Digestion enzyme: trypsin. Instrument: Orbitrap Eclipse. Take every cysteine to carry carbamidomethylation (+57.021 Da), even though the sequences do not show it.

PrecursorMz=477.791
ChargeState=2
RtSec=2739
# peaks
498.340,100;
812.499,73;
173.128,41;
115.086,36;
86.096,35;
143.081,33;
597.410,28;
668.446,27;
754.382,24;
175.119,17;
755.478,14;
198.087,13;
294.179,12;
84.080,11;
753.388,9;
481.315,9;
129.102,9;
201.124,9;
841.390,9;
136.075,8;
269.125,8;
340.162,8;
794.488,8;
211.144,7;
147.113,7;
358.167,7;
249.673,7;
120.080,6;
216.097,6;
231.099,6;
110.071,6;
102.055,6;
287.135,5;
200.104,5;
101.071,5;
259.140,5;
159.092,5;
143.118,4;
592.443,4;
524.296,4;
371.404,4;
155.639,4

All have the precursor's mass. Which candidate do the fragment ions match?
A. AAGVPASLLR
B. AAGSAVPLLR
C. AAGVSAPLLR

Choice B (AAGSAVPLLR).

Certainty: very high
Peak identities: 86.096: imm. L/I | 115.086: a2 | 143.081: b2 | 175.119: y1 | 198.087: int. AGS-H2O | 200.104: b3 | 211.144: int. PL | 216.097: int. AGS | 259.140: a4 | 269.125: b4-H2O | 287.135: b4 | 340.162: b5-H2O | 481.315: y4-NH3 | 498.340: y4 | 597.410: y5 | 668.446: y6 | 755.478: y7 | 794.488: y8-H2O | 812.499: y8